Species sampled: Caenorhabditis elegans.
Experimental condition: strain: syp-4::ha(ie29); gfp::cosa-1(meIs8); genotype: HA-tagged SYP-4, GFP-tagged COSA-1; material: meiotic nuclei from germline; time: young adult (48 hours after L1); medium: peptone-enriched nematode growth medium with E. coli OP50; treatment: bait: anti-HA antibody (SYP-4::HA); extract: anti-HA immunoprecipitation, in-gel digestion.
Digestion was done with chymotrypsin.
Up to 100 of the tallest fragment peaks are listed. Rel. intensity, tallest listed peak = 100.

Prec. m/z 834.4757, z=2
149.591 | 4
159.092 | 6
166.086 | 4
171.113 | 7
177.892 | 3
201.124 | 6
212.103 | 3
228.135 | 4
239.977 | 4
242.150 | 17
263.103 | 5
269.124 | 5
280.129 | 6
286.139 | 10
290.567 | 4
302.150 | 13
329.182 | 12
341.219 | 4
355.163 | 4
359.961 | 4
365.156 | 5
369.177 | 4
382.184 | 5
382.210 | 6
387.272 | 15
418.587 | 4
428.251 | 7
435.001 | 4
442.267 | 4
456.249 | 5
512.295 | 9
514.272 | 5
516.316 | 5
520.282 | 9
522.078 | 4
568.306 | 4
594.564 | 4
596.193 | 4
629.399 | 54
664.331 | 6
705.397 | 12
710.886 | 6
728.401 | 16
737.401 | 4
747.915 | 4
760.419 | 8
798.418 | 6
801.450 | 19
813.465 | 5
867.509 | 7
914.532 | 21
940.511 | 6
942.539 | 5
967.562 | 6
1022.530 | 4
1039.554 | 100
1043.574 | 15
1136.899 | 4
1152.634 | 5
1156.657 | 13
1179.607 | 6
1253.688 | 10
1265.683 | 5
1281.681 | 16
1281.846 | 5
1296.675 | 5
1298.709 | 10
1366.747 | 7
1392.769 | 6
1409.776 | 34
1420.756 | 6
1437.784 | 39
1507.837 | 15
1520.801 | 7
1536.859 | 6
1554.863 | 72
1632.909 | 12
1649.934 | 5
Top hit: IQGGRLEIGDIERVL 99%
Chemical formula: C72H126N22O23
Error: +0.1 ppm
Matched intensity: 64%
Backbone bonds with an ion: 11 of 14
Source protein: Vitellogenin-6 (vit-6, P18948)
Taxon: Caenorhabditis elegans
Specificity: one end was not made by the enzyme
Matched peaks:
| m/z | ion |
|---|---|
| 171.113 | int(IG) |
| 242.150 | b2 |
| 286.139 | int(IGD) |
| 387.272 | y3 |
| 512.295 | b5 |
| 516.316 | y4 |
| 520.282 | b10(2+) |
| 568.306 | b11-NH3(2+) |
| 629.399 | y5 |
| 705.397 | y13-NH3(2+) |
| 710.886 | b13-NH3(2+) |
| 737.401 | b7-NH3 |
| 760.419 | b14-NH3(2+) |
| 801.450 | y7 |
| 867.509 | b8 |
| 914.532 | y8 |
| 1022.530 | b10-NH3 |
| 1039.554 | b10 |
| 1043.574 | y9 |
| 1152.634 | b11 |
| 1156.657 | y10 |
| 1253.688 | a12 |
| 1281.681 | b12 |
| 1409.776 | y13-NH3 |
| 1420.756 | b13-NH3 |
| 1437.784 | b13 |
| 1536.859 | b14 |
| 1554.863 | y14 |